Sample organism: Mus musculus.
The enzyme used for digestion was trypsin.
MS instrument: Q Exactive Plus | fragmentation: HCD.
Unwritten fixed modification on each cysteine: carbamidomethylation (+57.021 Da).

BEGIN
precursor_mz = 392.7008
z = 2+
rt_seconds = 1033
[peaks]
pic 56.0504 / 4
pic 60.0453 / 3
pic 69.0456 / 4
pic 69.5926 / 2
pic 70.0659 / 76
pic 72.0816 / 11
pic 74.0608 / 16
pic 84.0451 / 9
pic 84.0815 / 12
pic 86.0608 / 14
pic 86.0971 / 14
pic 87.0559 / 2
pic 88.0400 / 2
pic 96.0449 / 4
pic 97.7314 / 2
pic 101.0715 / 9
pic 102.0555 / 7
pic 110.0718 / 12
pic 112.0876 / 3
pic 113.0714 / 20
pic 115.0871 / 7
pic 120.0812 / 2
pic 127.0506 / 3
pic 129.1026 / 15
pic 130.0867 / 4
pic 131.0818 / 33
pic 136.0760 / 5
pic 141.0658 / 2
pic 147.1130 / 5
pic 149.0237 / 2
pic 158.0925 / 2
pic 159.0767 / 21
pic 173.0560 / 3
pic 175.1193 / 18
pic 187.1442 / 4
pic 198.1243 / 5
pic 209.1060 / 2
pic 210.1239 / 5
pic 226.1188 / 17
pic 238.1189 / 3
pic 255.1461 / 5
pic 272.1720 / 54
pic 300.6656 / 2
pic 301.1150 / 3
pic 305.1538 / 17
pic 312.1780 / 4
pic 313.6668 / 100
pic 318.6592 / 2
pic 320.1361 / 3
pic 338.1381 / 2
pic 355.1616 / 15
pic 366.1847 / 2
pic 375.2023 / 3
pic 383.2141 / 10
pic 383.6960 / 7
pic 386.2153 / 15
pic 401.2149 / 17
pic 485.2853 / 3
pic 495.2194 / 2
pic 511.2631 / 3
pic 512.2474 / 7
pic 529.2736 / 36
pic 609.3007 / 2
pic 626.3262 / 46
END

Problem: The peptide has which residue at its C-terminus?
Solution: Arginine (R).

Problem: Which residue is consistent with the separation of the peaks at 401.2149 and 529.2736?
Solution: It works out to 128.0587, which fits glutamine (Q) (residue mass 128.0586).

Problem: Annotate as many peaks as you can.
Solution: imm P (70.0659) | imm T (74.0608) | imm E-H2O (84.0451) | imm Q (101.0715) | imm E (102.0555) | imm R-NH3 (112.0876) | a2 (131.0818) | b2-H2O (141.0658) | y1-NH3 (158.0925) | b2 (159.0767) | y1 (175.1193) | int. PQ-CO (198.1243) | int. PQ (226.1188) | b3-H2O (238.1189) | y2-NH3 (255.1461) | y2 (272.1720) | y5-NH3 2+ (305.1538) | y5 2+ (313.6668) | int. PQE (355.1616) | prec-H2O 2+ (383.6960) | y3 (401.2149) | b5-H2O (495.2194) | y4-H2O (511.2631) | y4-NH3 (512.2474) | y4 (529.2736) | y5-NH3 (609.3007) | y5 (626.3262)

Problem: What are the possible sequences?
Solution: GTPQEPR
Confidence: confident, 99%

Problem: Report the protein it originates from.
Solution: Glutaredoxin-3 (Glrx3, Q9CQM9), residues 154 to 160.

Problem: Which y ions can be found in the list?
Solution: y1, y2, y3, y4 and y5.

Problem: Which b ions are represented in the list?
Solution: b2.